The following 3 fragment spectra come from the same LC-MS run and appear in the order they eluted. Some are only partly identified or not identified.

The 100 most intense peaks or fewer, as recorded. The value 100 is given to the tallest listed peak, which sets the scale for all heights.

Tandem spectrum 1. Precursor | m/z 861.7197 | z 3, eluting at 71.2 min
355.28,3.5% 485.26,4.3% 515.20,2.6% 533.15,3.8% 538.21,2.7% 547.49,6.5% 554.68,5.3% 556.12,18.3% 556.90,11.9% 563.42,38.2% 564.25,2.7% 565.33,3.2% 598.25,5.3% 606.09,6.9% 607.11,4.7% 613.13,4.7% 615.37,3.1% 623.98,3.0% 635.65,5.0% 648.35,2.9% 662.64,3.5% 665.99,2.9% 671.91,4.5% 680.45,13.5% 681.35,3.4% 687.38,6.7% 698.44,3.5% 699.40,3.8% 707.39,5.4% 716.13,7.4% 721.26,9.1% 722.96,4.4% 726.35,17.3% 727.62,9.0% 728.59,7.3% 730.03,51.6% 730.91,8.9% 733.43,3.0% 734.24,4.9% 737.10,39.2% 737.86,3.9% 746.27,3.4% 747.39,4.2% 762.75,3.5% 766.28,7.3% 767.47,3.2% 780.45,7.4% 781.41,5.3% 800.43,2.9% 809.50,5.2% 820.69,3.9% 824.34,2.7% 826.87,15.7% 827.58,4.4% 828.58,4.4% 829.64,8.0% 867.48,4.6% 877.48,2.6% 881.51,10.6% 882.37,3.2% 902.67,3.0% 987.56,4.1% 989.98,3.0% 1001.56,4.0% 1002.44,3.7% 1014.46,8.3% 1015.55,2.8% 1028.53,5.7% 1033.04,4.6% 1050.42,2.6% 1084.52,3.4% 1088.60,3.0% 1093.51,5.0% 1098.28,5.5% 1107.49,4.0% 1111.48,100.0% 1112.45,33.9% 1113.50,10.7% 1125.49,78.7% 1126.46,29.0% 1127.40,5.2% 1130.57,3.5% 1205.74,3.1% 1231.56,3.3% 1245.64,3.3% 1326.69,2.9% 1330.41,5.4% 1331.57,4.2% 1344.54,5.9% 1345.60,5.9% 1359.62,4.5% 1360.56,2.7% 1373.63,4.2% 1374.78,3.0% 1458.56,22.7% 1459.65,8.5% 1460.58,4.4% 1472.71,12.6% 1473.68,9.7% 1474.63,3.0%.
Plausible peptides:
  (cam)-GNQKNVVESLEAM(ox)NEEEAMEMK: fair
Ion assignments:
485.26  b4
538.21  y4
556.12  y9²⁺
680.45  b6-H2O
698.44  b6
721.26  y6-NH3
737.10  b13²⁺ or y19-H2O³⁺
829.64  y14²⁺
867.48  y7
1014.46  b18-H2O²⁺
1326.69  b12

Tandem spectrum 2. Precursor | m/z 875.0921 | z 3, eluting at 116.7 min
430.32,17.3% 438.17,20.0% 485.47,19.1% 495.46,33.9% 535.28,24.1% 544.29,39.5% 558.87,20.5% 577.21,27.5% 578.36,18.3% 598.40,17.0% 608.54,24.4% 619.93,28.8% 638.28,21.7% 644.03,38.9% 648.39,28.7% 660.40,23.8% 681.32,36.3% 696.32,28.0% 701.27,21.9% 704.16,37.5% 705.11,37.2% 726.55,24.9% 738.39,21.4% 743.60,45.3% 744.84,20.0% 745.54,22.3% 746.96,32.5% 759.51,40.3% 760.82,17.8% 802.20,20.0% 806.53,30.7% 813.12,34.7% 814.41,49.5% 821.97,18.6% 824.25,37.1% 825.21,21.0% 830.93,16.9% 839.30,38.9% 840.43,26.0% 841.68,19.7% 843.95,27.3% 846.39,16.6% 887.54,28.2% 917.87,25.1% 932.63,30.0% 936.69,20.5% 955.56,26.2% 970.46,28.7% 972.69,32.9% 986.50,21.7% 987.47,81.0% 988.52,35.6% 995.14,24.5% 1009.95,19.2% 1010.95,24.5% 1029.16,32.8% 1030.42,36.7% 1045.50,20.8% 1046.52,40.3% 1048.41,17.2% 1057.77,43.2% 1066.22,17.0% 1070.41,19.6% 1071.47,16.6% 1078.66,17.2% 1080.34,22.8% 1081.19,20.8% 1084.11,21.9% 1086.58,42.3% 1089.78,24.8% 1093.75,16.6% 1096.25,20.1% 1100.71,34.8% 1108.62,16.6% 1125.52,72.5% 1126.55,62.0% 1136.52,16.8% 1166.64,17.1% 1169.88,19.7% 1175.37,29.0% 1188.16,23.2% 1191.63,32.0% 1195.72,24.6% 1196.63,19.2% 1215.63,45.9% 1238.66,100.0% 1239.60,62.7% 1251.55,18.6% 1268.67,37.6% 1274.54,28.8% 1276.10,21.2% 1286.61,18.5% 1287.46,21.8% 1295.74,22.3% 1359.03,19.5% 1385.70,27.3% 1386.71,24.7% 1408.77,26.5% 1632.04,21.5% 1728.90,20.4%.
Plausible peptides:
  C(cam)REE(me)DLGLVEAVLDDAKEEYAGK: speculative
  C(cam)REED(me)LGLVEAVLDDAKEEYAGK: speculative
  C(cam)RE(me)EDLGLVEAVLDDAKEEYAGK: speculative
The fragments leave the site open.
Ion assignments under the best match:
438.17  y4
608.54  b10²⁺
619.93  y11²⁺
644.03  b11²⁺
696.32  y6
824.25  y7
825.21  y7+i
846.39  a7
955.56  b17-H2O²⁺
970.46  b8-NH3
987.47  b8
988.52  b8+i
1029.16  b18²⁺
1086.58  b9
1089.78  y20²⁺
1093.75  b19²⁺
1125.52  y10
1126.55  y10+i
1175.37  b20²⁺
1215.63  b10
1238.66  y11
1239.60  y11+i
1286.61  b11
1385.70  b12
1386.71  b12+i
1408.77  y13
1728.90  b15

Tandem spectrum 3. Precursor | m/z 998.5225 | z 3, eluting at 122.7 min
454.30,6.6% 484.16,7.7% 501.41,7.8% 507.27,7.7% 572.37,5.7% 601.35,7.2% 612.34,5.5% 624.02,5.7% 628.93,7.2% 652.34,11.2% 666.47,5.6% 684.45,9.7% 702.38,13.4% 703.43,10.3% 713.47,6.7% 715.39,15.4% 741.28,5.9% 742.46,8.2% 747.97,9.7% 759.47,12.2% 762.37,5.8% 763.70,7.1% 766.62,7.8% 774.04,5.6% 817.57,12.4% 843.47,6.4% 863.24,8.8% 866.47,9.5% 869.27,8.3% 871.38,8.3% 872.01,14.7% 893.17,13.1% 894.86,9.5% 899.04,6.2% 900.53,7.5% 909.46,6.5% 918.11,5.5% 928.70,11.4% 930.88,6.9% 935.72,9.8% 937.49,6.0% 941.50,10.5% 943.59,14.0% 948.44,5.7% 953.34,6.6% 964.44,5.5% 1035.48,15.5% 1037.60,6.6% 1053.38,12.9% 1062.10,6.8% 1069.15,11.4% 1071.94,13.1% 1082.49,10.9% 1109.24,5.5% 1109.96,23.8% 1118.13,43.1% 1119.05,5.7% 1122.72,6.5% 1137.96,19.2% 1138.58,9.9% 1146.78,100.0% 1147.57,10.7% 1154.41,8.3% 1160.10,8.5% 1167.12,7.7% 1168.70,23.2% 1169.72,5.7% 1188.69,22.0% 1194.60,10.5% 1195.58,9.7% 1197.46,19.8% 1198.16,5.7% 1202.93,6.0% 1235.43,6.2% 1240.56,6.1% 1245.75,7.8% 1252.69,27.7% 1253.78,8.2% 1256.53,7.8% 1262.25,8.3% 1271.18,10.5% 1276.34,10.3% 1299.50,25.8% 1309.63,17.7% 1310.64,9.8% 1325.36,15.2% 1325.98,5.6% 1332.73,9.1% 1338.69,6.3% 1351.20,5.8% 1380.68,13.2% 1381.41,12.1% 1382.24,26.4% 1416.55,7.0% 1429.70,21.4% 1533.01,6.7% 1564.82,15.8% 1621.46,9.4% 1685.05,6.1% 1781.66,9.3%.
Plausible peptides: unidentified

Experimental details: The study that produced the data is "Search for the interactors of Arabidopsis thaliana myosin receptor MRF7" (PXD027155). Species of origin: Arabidopsis thaliana. Digestion was done with trypsin. The instrument was LTQ Orbitrap Velos, and the fragmentation method was CID. Fragment m/z values are accurate only to about 0.5.